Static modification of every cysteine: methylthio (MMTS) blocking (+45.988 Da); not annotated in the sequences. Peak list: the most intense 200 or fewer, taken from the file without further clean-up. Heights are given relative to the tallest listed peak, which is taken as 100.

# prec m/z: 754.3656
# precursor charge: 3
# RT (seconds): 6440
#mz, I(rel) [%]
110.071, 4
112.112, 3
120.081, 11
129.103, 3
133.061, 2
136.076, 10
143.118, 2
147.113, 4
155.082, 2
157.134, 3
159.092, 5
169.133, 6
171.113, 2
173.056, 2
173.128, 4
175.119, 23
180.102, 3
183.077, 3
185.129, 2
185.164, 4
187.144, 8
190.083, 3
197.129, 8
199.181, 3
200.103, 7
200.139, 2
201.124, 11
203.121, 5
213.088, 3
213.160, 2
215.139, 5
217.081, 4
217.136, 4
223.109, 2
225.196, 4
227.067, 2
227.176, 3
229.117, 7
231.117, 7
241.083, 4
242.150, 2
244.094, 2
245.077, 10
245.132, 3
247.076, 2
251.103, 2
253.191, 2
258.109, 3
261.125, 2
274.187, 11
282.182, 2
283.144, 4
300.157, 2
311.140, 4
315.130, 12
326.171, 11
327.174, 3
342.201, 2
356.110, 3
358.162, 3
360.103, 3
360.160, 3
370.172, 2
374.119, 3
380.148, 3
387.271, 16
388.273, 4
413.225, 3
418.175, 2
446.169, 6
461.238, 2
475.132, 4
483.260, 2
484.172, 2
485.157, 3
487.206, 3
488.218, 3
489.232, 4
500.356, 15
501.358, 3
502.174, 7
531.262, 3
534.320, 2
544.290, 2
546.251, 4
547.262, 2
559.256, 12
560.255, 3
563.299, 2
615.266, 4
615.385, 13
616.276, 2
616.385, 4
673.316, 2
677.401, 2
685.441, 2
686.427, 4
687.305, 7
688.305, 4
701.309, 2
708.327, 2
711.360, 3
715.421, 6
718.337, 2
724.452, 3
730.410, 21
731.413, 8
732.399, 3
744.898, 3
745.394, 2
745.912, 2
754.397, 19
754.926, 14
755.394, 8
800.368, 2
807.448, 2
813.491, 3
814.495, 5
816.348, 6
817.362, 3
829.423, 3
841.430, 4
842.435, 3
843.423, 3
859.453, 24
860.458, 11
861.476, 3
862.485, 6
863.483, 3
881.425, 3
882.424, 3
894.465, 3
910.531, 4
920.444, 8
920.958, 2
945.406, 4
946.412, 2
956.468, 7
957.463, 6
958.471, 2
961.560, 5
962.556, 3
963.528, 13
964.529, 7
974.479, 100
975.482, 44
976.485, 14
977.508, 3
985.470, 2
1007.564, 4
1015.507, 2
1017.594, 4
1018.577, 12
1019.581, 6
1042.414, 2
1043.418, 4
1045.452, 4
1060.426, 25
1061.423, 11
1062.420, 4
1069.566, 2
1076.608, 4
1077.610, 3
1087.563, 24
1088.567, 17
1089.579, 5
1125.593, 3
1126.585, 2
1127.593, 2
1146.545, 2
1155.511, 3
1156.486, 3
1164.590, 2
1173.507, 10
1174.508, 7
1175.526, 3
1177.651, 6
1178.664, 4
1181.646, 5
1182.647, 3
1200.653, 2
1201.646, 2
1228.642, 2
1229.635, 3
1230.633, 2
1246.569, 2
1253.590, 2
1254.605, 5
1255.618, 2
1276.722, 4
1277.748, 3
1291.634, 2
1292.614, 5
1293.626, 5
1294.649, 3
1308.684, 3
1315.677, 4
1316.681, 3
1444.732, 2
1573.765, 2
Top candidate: AQDMLQEEDLIDEDDILVR via the M+1 peak
ID confidence: 90%
Runners-up: none
Molecular formula: C94H154N24O38S | Monoisotopic mass: 2259.0577 Da | Bond coverage: 17 of 18 | Neutral mass: 2260.075 Da (M+1 peak)
Labelled peaks: 175.12 y1+, 183.08 b2-NH3+, 185.16 int. LV-CO, 199.18 int. LI-CO, 200.10 b2+, 201.12 int. DL-CO, 213.16 int. LV, 217.08 int. ED-CO, 217.14 int. ML-CO, 227.07 int. ED-H2O, 227.18 int. LI, 229.12 int. DL, 242.15 int. LQ, 244.09 int. QD, 245.08 int. ED, 245.13 int. ML, 247.08 int. DM, 258.11 int. QE, 274.19 y2+, 315.13 b3+, 342.20 int. DLI, 356.11 int. EED-H2O, 358.16 int. EDL, 360.10 int. DED, 360.16 int. DML, 374.12 int. EED, 387.27 y3+, 388.27 y3+ isotope, 418.18 a4+, 446.17 b4+, 475.13 int. DEDD, 487.21 int. EEDL, 488.22 int. QDML, 500.36 y4+, 501.36 y4+ isotope, 502.17 int. QEED, 531.26 a5+, 544.29 y9++, 559.26 b5+, 560.26 b5+ isotope, 615.39 y5+, 616.39 y5+ isotope, 730.41 y6+, 731.41 y6+ isotope, 816.35 b7+, 859.45 y7+, 860.46 y7+ isotope, 945.41 b8+, 946.41 b8+ isotope, 956.47 y8-H2O+, 957.46 y8-H2O+ isotope, 958.47 y8-H2O+ 2nd isotope, 974.48 y8+, 975.48 y8+ isotope, 976.49 y8+ 2nd isotope, 1042.41 b9-H2O+, 1043.42 b9-H2O+ isotope, 1060.43 b9+, 1061.42 b9+ isotope, 1062.42 b9+ 2nd isotope, 1087.56 y9+, 1088.57 y9+ isotope, 1089.58 y9+ 2nd isotope, 1156.49 b10-NH3+, 1173.51 b10+, 1174.51 b10+ isotope, 1200.65 y10+, 1201.65 y10+ isotope, 1315.68 y11+, 1316.68 y11+ isotope, 1573.77 y13+

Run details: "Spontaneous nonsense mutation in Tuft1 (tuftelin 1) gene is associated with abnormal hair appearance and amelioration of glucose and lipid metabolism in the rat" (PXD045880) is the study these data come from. Derived from Rattus norvegicus. Sample details: strain: BXH6 recombinant inbred; material: liver; genotype: Tuft1 nonsense mutant. The proteins underwent trypsin digestion. Data were collected with HCD fragmentation on Orbitrap Exploris 480.